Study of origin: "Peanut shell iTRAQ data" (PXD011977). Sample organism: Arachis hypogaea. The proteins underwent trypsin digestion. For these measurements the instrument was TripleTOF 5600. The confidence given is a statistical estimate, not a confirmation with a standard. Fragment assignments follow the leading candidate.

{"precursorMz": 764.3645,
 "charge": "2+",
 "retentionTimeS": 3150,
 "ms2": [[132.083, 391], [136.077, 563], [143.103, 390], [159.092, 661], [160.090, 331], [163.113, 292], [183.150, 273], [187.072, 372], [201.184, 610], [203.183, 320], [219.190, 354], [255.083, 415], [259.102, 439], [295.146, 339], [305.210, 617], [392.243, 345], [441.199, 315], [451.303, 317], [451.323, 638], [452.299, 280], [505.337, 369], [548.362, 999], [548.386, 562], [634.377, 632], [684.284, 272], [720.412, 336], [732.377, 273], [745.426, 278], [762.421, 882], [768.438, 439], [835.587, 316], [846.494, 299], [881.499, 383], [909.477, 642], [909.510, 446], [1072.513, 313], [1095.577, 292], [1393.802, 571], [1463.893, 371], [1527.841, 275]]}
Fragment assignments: 392.243 -> b1, 505.337 -> b2, 634.377 -> b3, 762.421 -> b4, 909.510 -> b5, 1095.577 -> b6, 745.426 -> b4-17, 881.499 -> a5, 159.092 -> imm(W), 305.210 -> intact tag
Candidate: [+304.2054]-SLEQFWDGEI 99%
Precursor error: -27.2 ppm
Share of listed intensity explained: 28%
Species: Arachis hypogaea
Precursor neutral mass: 1526.714 Da
Residues the ladder does not order: D7-I10